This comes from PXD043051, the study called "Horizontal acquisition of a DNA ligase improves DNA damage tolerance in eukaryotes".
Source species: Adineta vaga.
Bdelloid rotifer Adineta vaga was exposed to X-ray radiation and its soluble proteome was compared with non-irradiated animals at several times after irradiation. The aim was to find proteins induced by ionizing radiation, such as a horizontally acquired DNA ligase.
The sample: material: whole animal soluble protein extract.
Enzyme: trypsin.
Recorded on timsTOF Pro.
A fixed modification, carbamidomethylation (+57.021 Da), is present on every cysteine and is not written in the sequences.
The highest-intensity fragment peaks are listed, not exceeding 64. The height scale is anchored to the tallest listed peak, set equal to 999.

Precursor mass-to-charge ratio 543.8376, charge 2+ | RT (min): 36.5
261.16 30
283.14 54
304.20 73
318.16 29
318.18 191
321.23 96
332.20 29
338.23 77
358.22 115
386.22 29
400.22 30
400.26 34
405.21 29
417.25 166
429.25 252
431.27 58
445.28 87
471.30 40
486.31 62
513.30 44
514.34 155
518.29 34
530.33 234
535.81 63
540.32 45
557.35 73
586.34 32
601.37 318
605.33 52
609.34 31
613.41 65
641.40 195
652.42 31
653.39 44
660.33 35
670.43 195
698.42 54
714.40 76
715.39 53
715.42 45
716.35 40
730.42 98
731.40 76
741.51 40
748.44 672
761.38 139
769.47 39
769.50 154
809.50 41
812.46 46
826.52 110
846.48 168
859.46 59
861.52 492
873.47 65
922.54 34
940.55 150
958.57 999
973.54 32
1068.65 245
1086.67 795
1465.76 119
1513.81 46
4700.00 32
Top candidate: KPLFALVGNK
Conf.: very high, 99%
Mods: none; Elemental formula: C52H87N13O12; Precursor error: +0.9 ppm; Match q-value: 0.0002; Residues the ladder does not order: none
Ions assigned: 261.16 internal LF, 318.18 y3, 321.23 b3-H2O, 332.20 internal LFA, 358.22 internal PLF, 400.22 y4-NH3, 417.25 y4, 429.25 internal PLFA, 431.27 y8²⁺, 445.28 internal LFAL, 486.31 b4, 513.30 y5-NH3, 530.33 y5, 540.32 b5-NH3, 557.35 b5, 601.37 y6, 641.40 internal PLFALV, 652.42 b6-H2O, 653.39 b6-NH3, 670.43 b6, 731.40 y7-NH3, 748.44 y7, 769.50 b7, 809.50 b8-NH3, 826.52 b8, 861.52 y8, 922.54 b9-H2O, 940.55 b9, 958.57 y9, 1086.67 parent